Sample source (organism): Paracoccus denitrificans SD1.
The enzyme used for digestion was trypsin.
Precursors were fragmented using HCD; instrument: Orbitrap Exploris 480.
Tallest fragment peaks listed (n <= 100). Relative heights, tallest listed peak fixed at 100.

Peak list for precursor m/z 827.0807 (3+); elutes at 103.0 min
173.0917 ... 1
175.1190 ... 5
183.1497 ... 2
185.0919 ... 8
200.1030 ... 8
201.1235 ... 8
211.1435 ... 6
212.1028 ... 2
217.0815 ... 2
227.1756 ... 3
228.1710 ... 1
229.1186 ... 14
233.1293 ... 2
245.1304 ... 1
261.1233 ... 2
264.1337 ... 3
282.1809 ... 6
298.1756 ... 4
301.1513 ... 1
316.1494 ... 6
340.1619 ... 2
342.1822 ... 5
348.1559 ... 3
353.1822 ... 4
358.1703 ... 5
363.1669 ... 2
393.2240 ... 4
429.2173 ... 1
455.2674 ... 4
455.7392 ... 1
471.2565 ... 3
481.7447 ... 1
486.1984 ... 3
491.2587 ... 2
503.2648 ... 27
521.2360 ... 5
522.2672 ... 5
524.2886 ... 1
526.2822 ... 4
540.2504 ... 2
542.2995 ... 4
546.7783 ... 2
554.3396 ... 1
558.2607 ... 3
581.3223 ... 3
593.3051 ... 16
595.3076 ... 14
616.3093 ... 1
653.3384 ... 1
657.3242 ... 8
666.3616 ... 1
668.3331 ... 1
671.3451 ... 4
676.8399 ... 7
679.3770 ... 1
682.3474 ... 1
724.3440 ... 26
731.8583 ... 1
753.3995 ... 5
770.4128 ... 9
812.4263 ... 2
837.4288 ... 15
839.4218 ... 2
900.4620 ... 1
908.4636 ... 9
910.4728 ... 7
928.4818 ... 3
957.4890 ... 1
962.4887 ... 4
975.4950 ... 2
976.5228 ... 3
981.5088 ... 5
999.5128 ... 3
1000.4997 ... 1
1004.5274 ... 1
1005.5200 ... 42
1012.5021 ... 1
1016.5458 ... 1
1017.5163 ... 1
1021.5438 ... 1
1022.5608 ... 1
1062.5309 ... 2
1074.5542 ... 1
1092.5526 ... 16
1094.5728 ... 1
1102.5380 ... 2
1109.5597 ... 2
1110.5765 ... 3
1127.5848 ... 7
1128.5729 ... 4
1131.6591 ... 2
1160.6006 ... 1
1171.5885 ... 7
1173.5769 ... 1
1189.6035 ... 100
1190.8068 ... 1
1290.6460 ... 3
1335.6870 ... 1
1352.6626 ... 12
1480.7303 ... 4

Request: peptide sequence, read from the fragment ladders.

Precursor (3+) at m/z 827.0807: neutral mass 2478.220 Da.

y ions: C-terminus first, starting mass water plus a proton (19.018):
y1 175.1190: +156.1012 = R
y3 393.2240: +218.1050 = a gap, perhaps A + F
y4 522.2672: +129.0432 = E
y5 593.3051: +71.0379 = A
y6 724.3440: +131.0389 = M
y7 837.4288: +113.0848 = L/I
y8 908.4636: +71.0348 = A
y9 1005.5200: +97.0564 = P
y10 1092.5526: +87.0326 = S
y11 1189.6035: +97.0509 = P
y12 1352.6626: +163.0591 = Y
y13 1480.7303: +128.0677 = Q
Mass difference, last y ion to MH+: 998.50 = an open gap

b ladder, read from the N-terminal end, beginning with a proton (1.007):
b2 229.1186: +228.1113 = a gap, perhaps D + L/I, or E + V, or M + P
b3 316.1494: +87.0308 = S
b5 526.2822: +210.1328 = a gap, perhaps L/I + P
b6 657.3242: +131.0420 = M
b7 770.4128: +113.0886 = L/I
b9 928.4818: +158.0690 = a gap, perhaps A + S, or G + T
b10 999.5128: +71.0310 = A
b11 1127.5848: +128.0720 = Q
b12 1290.6460: +163.0612 = Y

Result: <228.1113>S<210.1328>ML<158.0690>AQYPSPALMAE<218.1050>R, incomplete where a mass is shown. Mass does not tell L from I, so L stands for either.

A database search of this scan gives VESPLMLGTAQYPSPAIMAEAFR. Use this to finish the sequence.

Gap 228.1113 -> VE (228.111)
Gap 210.1328 -> PL (210.137)
Gap 158.0690 -> GT (158.069)
Gap 218.1050 -> AF (218.106)
Calculated mass 2478.229 Da; observed 2478.220 Da.

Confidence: very high, 99%
Peak labels: 173.0917 (TA internal); 175.1190 (y1); 183.1497 (PL-CO internal); 185.0919 (SP internal); 200.1030 (AQ internal); 201.1235 (a2); 211.1435 (PL internal); 217.0815 (ES internal); 229.1186 (b2); 233.1293 (YP-CO internal); 245.1304 (LM internal); 261.1233 (YP internal); 282.1809 (PAI internal); 298.1756 (SPL internal); 301.1513 (TAQ internal); 316.1494 (b3); 342.1822 (PLM internal); 348.1559 (YPS internal); 353.1822 (PSPA internal); 358.1703 (GTAQ internal); 363.1669 (AQY internal); 393.2240 (y3); 429.2173 (SPLM internal); 455.2674 (PLML internal); 503.2648 (y9(2+)); 522.2672 (y4); 526.2822 (b5); 546.7783 (y10(2+)); 593.3051 (y5); 595.3076 (y11(2+)); 657.3242 (b6); 676.8399 (y12(2+)); 724.3440 (y6); 731.8583 (y13-H2O(2+)); 770.4128 (b7); 837.4288 (y7); 908.4636 (y8); 910.4728 (b9-H2O); 928.4818 (b9); 981.5088 (b10-H2O); 999.5128 (b10); 1005.5200 (y9); 1092.5526 (y10); 1109.5597 (b11-H2O); 1127.5848 (b11); 1171.5885 (y11-H2O); 1189.6035 (y11); 1290.6460 (b12); 1352.6626 (y12); 1480.7303 (y13)